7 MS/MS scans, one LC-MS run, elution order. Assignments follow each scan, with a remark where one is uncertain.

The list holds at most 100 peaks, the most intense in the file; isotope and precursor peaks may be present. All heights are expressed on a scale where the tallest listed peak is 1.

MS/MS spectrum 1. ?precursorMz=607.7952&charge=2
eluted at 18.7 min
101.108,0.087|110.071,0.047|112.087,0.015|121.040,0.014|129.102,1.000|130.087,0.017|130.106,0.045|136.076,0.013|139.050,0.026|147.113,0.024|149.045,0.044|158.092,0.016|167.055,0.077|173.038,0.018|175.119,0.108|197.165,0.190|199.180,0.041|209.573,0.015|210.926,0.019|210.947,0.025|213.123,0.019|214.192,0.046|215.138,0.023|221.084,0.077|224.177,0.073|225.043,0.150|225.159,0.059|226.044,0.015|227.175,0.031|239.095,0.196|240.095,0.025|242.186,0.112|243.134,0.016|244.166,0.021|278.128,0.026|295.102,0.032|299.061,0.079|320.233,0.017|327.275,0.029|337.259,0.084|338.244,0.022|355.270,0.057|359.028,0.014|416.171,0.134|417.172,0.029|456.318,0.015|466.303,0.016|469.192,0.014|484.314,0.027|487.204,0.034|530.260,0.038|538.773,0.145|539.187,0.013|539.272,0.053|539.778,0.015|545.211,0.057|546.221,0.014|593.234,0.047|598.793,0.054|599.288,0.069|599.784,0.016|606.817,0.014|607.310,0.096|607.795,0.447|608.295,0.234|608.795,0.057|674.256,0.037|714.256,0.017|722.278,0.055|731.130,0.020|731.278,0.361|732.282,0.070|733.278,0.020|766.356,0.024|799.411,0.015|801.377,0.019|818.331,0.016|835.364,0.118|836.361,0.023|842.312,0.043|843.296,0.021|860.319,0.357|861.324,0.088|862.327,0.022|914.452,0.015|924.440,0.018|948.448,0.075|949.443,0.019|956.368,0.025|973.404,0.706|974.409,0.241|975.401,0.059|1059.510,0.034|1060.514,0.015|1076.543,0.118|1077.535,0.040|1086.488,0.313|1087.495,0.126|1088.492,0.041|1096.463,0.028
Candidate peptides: not identified

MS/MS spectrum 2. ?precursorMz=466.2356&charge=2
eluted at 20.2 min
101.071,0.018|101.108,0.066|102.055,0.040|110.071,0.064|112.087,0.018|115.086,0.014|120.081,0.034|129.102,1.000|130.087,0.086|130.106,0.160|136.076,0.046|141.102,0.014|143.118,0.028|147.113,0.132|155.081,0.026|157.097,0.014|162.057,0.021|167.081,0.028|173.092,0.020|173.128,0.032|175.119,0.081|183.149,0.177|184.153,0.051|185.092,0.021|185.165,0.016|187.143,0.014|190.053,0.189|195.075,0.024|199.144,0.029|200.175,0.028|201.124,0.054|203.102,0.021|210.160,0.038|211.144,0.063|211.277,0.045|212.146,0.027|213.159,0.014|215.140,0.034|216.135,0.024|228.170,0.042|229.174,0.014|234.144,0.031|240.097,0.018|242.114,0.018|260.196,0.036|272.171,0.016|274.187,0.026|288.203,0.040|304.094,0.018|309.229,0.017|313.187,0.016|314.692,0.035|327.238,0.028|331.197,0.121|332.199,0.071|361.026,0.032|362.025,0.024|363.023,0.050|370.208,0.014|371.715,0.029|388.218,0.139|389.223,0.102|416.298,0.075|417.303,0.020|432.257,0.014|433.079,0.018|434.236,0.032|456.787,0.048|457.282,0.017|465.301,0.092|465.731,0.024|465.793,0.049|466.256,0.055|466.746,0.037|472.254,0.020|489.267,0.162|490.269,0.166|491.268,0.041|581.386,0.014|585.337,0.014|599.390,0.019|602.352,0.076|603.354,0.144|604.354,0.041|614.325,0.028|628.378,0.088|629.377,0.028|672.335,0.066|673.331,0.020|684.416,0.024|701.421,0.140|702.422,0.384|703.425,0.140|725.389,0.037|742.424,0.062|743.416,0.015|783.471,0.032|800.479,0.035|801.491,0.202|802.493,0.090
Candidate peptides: unknown
Several fragments fit a peptide of similar m/z: KVVLTGPSK, 2+, precursor 464.80. Ions: 147.11 (y1), 228.17 (b2), 234.14 (y2), 327.24 (b3), 331.20 (y3), 388.22 (y4), 489.27 (y5), 602.35 (y6), 701.42 (y7)

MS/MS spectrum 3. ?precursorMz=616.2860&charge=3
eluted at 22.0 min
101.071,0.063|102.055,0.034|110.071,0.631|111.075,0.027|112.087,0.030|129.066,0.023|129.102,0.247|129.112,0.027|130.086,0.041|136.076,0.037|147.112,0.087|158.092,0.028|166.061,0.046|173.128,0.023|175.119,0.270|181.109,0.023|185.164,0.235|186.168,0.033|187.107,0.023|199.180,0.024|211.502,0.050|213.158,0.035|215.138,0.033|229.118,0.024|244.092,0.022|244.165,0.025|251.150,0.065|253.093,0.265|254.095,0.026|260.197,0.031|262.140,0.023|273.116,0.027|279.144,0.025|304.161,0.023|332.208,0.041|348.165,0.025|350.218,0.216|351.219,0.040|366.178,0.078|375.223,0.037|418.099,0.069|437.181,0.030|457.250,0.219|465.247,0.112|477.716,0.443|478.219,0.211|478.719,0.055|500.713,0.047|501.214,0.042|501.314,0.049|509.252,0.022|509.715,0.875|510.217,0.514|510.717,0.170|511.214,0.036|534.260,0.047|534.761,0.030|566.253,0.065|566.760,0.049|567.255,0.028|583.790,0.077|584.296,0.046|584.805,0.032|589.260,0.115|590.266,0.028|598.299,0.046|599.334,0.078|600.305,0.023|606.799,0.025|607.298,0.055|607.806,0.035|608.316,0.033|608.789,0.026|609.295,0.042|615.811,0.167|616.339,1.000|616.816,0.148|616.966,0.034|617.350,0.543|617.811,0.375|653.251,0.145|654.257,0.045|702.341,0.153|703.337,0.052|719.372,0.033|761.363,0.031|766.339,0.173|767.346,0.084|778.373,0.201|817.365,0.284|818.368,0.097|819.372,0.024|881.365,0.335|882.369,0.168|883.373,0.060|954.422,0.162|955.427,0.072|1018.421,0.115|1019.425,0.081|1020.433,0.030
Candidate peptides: none found

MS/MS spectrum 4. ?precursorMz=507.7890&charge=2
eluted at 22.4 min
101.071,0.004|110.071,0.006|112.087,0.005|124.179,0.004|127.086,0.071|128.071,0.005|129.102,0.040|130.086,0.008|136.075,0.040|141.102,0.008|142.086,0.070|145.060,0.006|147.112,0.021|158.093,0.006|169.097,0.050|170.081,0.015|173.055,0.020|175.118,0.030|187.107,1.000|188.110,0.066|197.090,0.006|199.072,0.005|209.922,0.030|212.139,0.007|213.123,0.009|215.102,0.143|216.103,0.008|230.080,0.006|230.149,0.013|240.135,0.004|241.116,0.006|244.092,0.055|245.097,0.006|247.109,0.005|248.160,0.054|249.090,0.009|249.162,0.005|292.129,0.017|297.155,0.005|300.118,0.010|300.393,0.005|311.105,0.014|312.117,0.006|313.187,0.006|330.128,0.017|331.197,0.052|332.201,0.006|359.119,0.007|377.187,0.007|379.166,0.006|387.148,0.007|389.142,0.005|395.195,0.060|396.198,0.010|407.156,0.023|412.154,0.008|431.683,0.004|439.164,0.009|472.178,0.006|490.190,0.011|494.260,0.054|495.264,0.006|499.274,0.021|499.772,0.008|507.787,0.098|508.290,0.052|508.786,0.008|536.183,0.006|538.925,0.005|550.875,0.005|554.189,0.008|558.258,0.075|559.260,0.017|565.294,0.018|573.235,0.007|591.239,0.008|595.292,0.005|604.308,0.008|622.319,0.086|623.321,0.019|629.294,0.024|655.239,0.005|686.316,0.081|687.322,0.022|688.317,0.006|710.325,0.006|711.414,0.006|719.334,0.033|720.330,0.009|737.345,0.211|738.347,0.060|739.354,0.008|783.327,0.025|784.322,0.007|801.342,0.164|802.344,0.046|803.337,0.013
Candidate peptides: no peptide assigned
Several fragments fit a peptide of similar m/z: DVDGAYM[+15.9949]TK, 2+, precursor 508.22. Ions: 147.11 (y1), 215.10 (b2), 248.16 (y2), 330.13 (b3), 387.15 (b4), 395.20 (y3), 558.26 (y4), 629.29 (y5), 686.32 (y6), 801.34 (y7)

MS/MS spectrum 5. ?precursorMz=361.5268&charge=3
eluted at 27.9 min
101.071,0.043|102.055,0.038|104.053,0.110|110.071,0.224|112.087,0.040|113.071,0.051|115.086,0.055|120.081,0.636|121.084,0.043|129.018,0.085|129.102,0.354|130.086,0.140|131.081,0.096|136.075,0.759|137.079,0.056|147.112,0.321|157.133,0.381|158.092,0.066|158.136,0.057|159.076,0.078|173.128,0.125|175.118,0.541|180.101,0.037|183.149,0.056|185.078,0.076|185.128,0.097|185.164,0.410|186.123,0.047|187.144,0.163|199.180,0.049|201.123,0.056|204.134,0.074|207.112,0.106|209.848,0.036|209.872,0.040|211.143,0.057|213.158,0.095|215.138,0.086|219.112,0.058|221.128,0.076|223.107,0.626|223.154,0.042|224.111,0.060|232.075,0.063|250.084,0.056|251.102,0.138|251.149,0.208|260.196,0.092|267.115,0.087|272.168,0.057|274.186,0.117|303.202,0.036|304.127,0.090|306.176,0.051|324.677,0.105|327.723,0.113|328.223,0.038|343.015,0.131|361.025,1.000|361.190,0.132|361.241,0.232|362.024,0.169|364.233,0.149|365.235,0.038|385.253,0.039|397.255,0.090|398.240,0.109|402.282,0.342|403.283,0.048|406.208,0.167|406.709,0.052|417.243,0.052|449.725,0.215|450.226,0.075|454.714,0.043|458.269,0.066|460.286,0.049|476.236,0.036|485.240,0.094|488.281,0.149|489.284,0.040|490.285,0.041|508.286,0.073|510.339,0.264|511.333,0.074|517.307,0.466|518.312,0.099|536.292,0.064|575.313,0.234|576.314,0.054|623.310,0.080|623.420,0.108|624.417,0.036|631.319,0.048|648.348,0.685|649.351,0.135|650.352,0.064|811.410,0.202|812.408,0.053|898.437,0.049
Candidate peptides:
- LASYMDKVR (prob. 99%)
Monoisotopic mass: 1081.5590 Da
Explained intensity: 37%
Protein match: Keratin, type I cytoskeletal 10 (Krt10, P02535)
Species: Mus musculus
Order not shown by the fragments: none
Explained peaks: 136.08 (imm(Y)), 648.35 (y5), 175.12 (y1), 517.31 (y4), 157.13 (a2), 402.28 (y3), 449.73 (y7(2+)), 811.41 (y6), 406.21 (y6(2+)), 649.35 (y5+i), 274.19 (y2), 104.05 (imm(M)), 324.68 (y5(2+)), 518.31 (y4+i), 185.13 (b2), 485.24 (y8(2+)), 450.23 (y7(2+)+i), 158.09 (y1-NH3), 650.35 (y5+2i), 158.14 (a2+i), 137.08 (imm(Y)+i), 812.41 (y6+i), 406.71 (y6(2+)+i), 898.44 (y7), 631.32 (y5-NH3), 403.28 (y3+i), 112.09 (imm(R-NH3)), 385.25 (y3-NH3), 476.24 (y8-H2O(2+))

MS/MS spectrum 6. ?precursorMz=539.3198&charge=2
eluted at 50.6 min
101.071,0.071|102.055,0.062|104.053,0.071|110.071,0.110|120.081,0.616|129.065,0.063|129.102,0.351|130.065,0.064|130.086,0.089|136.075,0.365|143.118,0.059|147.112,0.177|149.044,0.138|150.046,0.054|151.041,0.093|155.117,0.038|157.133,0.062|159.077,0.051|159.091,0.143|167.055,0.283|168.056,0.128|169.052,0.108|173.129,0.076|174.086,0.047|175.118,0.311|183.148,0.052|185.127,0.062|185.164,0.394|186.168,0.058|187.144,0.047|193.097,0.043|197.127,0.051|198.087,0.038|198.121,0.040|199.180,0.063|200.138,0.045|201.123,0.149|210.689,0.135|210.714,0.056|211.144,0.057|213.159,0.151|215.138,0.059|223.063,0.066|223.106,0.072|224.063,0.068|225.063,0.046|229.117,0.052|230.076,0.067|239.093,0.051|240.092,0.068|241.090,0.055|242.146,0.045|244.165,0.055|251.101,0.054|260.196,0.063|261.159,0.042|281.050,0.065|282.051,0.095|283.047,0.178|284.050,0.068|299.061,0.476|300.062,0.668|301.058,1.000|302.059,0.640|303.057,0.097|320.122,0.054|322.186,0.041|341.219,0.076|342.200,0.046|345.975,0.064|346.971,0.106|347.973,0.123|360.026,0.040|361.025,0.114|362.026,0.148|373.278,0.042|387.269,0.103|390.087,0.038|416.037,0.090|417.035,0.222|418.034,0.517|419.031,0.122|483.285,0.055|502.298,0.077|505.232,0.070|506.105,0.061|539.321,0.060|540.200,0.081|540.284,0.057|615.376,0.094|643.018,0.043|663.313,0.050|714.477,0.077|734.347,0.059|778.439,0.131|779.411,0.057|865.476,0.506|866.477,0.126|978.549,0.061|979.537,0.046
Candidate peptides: no reliable match

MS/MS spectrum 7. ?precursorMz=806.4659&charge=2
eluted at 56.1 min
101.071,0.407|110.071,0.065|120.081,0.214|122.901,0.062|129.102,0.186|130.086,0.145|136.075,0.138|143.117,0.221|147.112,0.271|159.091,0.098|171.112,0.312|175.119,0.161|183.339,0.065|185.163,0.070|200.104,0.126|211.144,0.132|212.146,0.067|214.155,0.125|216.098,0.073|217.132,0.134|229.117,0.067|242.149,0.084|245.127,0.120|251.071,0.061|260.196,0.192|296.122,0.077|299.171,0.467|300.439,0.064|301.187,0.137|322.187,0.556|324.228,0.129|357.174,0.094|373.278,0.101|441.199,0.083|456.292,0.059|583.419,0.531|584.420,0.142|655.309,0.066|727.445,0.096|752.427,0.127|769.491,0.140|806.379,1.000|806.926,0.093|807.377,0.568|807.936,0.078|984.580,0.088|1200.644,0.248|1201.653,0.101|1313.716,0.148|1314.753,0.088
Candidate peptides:
- VAQLDTSQWPLLLK (prob. 90%)
Monoisotopic mass: 1610.9032 Da
Explained intensity: 49%
Protein match: H/ACA ribonucleoprotein complex subunit DKC1 (Dkc1, Q9ESX5)
Species: Mus musculus
Order not shown by the fragments: V1-A2, D5-T6, S7-Q8, P10-L11
Explained peaks: 583.42 (y5), 299.17 (b3), 101.07 (imm(Q)), 171.11 (b2), 147.11 (y1), 1200.64 (y10), 143.12 (a2), 260.20 (y2), 129.10 (y1-H2O), 130.09 (y1-NH3), 584.42 (y5+i), 769.49 (y6), 211.14 (PL internal), 324.23 (PLL internal), 214.16 (QL-CO internal), 1201.65 (y10+i), 373.28 (y3), 159.09 (imm(W)), 357.17 (QLD internal), 984.58 (y8), 242.15 (QL internal), 216.10 (SQ internal), 229.12 (LD internal)

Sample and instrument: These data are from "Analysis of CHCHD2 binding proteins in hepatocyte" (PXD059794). Taxonomy: Mus musculus. Adenoviral human CHCHD2 overexpression in primary mouse hepatocytes; lysate precleared with protein A/G agarose, immunoprecipitated with anti-CHCHD2 or rabbit IgG, eluted in SDS loading buffer at 95°C; LC-MS/MS on Q Exactive HF. Recorded for this sample: material: primary hepatocytes; genotype: overexpression of human CHCHD2 (adenovirus); extract: co-immunoprecipitation eluate. Digestion: trypsin. MS used: Q Exactive HF.